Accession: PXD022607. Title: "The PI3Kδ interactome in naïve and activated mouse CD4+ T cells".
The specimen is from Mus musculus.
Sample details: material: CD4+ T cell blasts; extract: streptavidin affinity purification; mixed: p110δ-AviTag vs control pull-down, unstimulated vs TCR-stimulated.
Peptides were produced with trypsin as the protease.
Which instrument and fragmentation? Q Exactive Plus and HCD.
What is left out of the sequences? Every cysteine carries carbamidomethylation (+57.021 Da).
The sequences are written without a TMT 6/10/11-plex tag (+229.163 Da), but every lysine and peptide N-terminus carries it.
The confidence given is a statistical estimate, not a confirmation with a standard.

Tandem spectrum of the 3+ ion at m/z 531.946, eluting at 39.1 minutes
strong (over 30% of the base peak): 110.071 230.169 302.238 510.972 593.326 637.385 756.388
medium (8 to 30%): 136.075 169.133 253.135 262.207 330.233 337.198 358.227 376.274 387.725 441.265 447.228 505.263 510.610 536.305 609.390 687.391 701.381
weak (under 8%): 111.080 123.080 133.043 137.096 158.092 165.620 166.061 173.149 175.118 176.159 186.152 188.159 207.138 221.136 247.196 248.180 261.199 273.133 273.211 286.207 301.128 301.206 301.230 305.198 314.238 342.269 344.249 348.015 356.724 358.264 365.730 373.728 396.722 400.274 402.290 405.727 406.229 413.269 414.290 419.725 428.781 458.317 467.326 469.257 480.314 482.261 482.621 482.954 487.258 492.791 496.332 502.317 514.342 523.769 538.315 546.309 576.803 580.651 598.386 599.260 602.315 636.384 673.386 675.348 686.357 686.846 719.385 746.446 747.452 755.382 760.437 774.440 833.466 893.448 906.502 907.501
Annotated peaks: {"110.071": "H immonium", "230.169": "intact tag", "593.326": "y3", "756.388": "y4", "637.385": "b4-CH4SO", "358.227": "b1", "505.263": "b2", "376.274": "y1", "441.265": "b2-CH4SO", "136.075": "Y immonium", "447.228": "y5²⁺", "701.381": "b4", "510.610": "precursor-CH4SO³⁺", "330.233": "a1", "536.305": "y2", "273.133": "HY-CO internal", "893.448": "y5", "301.128": "HY internal", "673.386": "a4", "419.725": "b5²⁺", "538.315": "b3-CH4SO", "774.440": "b5-CH4SO", "358.264": "y1-H2O", "133.043": "C(cam) immonium", "602.315": "b3"}
First choice: QM[Oxidation]PVHYGCK (99%)
Modified residues: oxidation on M2 | Matched intensity: 61% | Backbone bonds with an ion: 8 of 8 | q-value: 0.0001 | Observed mass: 1592.816 Da